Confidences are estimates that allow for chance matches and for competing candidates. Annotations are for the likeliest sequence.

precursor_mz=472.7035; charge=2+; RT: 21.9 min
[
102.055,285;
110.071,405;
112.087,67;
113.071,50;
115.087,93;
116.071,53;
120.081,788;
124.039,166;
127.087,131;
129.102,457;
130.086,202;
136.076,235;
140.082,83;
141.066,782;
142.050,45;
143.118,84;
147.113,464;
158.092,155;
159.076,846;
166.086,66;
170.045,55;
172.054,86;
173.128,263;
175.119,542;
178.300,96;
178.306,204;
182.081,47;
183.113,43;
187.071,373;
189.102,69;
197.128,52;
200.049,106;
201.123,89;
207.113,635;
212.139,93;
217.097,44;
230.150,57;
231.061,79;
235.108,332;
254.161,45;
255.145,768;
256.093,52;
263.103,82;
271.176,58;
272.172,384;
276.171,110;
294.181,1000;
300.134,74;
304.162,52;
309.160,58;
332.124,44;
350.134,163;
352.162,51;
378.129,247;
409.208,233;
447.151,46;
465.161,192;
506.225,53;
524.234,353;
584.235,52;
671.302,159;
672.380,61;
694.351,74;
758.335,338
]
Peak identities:
* 147.11 = y1
* 294.18 = y2
* 409.21 = y3
* 524.23 = y4
* 671.30 = y5
* 758.34 = y6
* 187.07 = b2
* 129.10 = y1-H2O
* 130.09 = y1-NH3
* 276.17 = y2-H2O
* 506.23 = y4-H2O
* 256.09 = b3-H2O
* 159.08 = a2
* 332.12 = SFD-H2O internal
* 350.13 = SFD internal
* 378.13 = FDD internal
* 465.16 = SFDD internal
* 102.06 = imm(E)
* 120.08 = imm(F)
Putative peptide: GESFDDFK (prob. 0.99)
Elemental formula: C42H57N9O16
Calculated monoisotopic mass: 943.3923 Da
Error: +0.1 ppm
Share of listed intensity explained: 47%
Backbone bonds with an ion: 6 of 7
Protein: Coactosin-like protein (O3P69_013881, A0AAW0SQC8)
Position in protein: 58-65
Protein's organism: Scylla paramamosain
Order not shown by the fragments: G1-E2

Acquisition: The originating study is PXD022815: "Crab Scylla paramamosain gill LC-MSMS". Sample organism: Scylla paramamosain. Protein cleavage by trypsin. The instrument in this experiment was Orbitrap Fusion Lumos; ions were fragmented by HCD.